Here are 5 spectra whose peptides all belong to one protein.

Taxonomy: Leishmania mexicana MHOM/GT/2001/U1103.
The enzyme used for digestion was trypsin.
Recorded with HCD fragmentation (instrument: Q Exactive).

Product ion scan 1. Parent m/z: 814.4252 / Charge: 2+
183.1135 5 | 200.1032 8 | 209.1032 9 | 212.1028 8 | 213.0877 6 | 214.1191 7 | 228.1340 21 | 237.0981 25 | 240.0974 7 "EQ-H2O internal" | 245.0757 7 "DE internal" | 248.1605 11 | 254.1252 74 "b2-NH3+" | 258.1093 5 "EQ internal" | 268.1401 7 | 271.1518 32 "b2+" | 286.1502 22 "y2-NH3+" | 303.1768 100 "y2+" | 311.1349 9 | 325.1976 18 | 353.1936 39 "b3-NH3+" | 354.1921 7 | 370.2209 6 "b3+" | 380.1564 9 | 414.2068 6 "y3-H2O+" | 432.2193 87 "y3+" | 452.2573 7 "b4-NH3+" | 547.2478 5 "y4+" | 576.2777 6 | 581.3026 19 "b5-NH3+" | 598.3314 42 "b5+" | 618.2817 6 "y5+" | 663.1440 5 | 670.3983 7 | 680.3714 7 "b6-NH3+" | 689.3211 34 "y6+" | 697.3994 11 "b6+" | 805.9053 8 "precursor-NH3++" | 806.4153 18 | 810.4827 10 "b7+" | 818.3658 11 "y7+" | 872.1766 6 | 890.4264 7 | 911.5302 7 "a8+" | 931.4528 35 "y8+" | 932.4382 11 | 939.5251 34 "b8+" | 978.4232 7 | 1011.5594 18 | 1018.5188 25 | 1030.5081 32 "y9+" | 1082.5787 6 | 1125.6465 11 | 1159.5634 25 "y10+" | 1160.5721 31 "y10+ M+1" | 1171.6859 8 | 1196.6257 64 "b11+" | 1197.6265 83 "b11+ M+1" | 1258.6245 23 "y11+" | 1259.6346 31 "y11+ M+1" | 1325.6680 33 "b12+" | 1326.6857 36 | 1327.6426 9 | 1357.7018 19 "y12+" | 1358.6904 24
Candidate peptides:
1. NRVVEVLEAADEQR | 99%

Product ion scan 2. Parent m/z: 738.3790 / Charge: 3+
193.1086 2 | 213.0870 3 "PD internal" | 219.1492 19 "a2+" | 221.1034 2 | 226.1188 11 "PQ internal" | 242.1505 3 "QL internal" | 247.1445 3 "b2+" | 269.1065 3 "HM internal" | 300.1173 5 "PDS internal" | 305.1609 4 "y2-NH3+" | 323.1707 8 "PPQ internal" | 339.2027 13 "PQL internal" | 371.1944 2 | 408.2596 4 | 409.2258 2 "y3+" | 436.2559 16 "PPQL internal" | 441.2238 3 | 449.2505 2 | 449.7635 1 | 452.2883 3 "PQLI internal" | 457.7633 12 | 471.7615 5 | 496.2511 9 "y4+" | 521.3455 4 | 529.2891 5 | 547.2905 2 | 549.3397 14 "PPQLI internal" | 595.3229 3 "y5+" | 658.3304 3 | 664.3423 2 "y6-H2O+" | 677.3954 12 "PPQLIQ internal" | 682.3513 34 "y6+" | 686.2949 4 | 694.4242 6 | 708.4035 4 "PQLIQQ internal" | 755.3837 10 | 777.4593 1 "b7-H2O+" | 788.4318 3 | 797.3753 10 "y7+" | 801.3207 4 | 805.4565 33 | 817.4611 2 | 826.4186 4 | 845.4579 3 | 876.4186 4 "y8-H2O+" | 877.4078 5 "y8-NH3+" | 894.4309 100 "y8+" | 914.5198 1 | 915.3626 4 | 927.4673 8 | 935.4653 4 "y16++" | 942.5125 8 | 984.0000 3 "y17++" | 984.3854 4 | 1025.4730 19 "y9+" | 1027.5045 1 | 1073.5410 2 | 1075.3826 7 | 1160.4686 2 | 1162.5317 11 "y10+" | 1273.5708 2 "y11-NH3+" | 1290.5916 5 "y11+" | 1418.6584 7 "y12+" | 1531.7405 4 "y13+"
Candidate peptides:
1. FVPPQLIQQHMPDSVSSFR | 99%

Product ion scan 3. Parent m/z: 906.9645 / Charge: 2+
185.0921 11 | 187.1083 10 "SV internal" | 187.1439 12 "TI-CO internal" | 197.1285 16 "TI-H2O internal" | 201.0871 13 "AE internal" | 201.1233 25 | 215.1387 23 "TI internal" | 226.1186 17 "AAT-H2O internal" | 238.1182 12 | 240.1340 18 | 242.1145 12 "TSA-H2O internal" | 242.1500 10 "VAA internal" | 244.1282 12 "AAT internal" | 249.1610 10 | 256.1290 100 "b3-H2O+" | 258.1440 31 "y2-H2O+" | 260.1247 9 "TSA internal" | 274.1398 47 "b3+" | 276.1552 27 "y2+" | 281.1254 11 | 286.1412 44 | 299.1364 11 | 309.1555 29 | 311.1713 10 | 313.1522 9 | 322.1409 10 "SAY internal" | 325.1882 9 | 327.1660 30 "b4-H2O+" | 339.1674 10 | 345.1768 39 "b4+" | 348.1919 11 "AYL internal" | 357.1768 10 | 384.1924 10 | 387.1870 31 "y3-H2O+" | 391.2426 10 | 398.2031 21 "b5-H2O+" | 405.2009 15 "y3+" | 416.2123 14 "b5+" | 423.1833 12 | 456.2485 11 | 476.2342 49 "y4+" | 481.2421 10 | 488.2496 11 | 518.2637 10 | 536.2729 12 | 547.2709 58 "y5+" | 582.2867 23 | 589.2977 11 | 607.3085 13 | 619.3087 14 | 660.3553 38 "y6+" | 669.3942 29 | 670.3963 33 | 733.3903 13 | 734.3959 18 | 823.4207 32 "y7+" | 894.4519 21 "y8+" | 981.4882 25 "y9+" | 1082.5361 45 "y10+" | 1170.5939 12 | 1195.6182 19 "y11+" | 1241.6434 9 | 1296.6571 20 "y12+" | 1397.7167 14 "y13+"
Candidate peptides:
1. SSVAATTITSAYLAAEEK | 99%

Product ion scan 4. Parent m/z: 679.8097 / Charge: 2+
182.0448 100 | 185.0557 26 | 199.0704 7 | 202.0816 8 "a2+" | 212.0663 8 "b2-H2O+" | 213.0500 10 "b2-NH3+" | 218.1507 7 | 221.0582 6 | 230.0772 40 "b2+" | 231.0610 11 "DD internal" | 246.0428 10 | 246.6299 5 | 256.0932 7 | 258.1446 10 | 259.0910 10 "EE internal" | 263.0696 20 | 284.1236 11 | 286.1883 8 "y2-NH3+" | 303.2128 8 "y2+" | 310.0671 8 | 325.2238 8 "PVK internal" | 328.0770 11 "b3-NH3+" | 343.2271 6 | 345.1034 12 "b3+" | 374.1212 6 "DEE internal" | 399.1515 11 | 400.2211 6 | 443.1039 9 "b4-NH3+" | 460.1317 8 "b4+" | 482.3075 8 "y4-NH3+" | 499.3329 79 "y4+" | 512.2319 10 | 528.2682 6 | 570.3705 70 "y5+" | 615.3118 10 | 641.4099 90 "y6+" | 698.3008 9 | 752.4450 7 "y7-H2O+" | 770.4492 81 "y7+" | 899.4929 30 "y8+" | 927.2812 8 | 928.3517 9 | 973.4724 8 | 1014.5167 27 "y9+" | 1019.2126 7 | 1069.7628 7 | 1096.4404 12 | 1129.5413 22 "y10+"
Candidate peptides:
1. DNDDEEAAPVKR | 90%

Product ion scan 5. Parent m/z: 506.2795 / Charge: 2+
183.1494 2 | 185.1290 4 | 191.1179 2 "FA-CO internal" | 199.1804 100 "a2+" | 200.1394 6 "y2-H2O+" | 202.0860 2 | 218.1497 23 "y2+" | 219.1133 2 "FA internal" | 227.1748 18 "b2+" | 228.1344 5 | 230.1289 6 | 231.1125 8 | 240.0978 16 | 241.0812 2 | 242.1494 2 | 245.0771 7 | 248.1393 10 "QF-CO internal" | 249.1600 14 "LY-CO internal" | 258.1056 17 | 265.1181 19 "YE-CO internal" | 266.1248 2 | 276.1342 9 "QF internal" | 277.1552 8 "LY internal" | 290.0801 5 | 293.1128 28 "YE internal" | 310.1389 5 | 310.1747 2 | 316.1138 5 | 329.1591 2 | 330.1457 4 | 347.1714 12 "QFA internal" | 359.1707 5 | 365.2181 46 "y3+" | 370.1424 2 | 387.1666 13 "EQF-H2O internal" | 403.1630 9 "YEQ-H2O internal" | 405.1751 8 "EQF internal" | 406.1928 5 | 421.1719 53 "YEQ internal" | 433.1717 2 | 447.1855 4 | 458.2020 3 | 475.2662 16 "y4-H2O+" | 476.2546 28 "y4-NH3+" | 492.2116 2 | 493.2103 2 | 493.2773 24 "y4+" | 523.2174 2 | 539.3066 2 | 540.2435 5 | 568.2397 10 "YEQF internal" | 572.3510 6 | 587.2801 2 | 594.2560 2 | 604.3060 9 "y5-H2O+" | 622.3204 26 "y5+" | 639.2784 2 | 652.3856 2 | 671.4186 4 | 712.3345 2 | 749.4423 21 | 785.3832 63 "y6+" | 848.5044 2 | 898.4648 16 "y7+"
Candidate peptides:
1. LLYEQFAK | 99%

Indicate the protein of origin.
Uncharacterized protein (LMXM_22_0210, E9AVK4).